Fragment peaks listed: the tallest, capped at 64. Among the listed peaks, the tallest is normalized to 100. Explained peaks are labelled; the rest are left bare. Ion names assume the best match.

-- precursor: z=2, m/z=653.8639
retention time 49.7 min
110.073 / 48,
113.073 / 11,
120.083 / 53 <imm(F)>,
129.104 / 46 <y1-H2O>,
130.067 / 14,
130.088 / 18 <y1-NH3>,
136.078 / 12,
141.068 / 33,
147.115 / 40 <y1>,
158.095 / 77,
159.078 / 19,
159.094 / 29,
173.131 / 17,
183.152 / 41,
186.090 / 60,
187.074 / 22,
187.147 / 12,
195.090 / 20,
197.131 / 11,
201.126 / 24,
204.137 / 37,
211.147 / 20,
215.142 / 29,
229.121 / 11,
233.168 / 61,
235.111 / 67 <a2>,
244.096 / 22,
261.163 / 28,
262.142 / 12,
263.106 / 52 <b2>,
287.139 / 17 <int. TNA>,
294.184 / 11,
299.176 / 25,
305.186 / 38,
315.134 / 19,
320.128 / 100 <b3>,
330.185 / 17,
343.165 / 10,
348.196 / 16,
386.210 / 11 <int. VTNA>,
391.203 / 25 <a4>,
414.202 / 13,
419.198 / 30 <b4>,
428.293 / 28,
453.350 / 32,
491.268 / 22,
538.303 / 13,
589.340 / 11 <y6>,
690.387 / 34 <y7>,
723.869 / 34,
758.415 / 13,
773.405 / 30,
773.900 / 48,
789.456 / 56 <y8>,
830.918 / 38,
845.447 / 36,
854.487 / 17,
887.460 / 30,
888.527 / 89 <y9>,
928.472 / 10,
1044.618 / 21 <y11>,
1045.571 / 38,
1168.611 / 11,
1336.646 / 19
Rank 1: DFGVVVTNASGLK
Reliability: 99%
Matched intensity: 35%
Probable co-eluting peptide: GEGAVPITNDTELMTHFK, 3+, precursor 654.00. Ions: b2 187.074, b3 244.096, y2 294.184, b4 315.134, b5 414.202, y11 1336.646

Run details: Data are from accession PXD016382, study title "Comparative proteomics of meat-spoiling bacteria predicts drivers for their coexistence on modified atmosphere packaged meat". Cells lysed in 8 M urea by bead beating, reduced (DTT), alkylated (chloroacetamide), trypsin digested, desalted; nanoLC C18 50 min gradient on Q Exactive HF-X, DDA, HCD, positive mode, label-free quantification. Sample conditions: material: bacterial cells; medium: meat simulation medium; time: exponential growth phase. The peptides result from digestion with trypsin. The peptide ions were fragmented by HCD; the mass spectrometer was Q Exactive HF-X.